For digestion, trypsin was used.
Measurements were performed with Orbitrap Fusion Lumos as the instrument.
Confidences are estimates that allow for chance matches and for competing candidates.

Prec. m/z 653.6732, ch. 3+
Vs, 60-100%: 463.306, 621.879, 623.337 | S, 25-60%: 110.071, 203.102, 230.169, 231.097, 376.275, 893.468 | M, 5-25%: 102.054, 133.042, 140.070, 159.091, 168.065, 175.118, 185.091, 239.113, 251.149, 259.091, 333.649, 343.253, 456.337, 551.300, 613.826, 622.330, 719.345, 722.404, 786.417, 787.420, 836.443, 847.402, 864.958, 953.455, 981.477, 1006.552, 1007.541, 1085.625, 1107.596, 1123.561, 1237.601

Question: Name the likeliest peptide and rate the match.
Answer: TEEEIIHTLGNVC(cam)SK(tmt)
ID confidence: 99%

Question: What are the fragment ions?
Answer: y1 +K(tmt) 376.275, y2 +S 463.306, y3 +C(cam) 623.337, y4 +V 722.404, y5 +N 836.443, y6 +G 893.468, y7 +L 1006.552, y8 +T 1107.596, y13^2 864.958, b2 +TE 231.097, b8 953.455, b10 +LG 1123.561, b11 +N 1237.601, y9-H2O^2 613.826, a2 203.102, int. HT 239.113, int. IH 251.149, int. EE 259.091, E immonium 102.054, H immonium 110.071, C(cam) immonium 133.042, intact tag 230.169

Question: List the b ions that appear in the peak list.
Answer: b2, b8, b10 and b11.